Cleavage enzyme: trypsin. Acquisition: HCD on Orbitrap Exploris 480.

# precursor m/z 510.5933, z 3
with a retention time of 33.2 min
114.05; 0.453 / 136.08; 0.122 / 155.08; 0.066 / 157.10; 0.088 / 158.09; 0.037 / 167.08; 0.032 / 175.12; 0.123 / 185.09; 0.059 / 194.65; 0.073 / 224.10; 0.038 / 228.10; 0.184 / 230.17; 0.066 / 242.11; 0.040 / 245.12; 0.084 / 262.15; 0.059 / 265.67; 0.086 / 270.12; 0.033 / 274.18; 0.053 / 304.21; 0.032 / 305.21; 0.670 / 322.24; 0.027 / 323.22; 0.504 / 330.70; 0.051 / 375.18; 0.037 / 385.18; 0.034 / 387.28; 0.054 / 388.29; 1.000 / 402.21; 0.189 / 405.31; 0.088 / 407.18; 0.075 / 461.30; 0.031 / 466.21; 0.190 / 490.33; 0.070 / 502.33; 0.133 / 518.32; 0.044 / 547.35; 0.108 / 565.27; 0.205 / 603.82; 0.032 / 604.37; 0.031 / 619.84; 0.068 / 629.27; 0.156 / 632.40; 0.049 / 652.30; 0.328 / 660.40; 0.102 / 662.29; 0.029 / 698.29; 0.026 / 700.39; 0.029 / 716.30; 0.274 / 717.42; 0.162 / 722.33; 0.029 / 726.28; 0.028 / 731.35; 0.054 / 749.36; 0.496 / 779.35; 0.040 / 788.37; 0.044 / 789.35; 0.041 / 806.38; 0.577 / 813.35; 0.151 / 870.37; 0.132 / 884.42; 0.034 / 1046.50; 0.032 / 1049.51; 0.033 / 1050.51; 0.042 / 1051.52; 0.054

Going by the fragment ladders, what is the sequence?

Given a precursor m/z of 510.5933 and a charge of 3+, the neutral mass equals 1528.758 Da.

We read the y series from the C-terminus, starting from water plus a proton (19.018):
y1 175.12: +156.10 = R
y2 262.15: +87.03 = S
y4 466.21: +204.06 = a mass that would fit G + M(+15.99)
y5 629.27: +163.06 = Y
y6 716.30: +87.03 = S
y7 813.35: +97.05 = P
y8 870.37: +57.02 = G
Subtracting the last y ion from MH+: 659.40 = a gap, left open

b series, reading in from the N-terminus, initial value a proton (1.007):
b1 114.05: +113.04 = A with the terminal +42.01
b2 228.10: +114.05 = N
b3 660.40: +432.30 = K(+304.21)
b4 717.42: +57.02 = G

Partial sequence: (ac)-ANK(tmtpro)GPSY<204.06>SR.

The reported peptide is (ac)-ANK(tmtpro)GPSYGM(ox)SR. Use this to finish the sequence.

204.06 Da is GM(ox), whose residues add up to 204.057.
The peptide's calculated mass is 1528.763 Da.

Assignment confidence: 99%
Peak annotations: 114.05 b1, 136.08 Y immonium, 158.09 y1-NH3, 175.12 y1, 224.10 int(GPS-H2O), 228.10 b2, 242.11 int(GPS), 245.12 y2-NH3, 262.15 y2, 305.21 intact tag, 330.70 b3^2+, 375.18 y7-CH4SO^2+, 402.21 y4-CH4SO, 407.18 y7^2+, 466.21 y4, 565.27 y5-CH4SO, 604.37 int(NK(tmtpro)G), 629.27 y5, 632.40 a3, 652.30 y6-CH4SO, 660.40 b3, 698.29 y6-H2O, 700.39 b4-NH3, 716.30 y6, 717.42 b4, 749.36 y7-CH4SO, 806.38 y8-CH4SO, 813.35 y7, 870.37 y8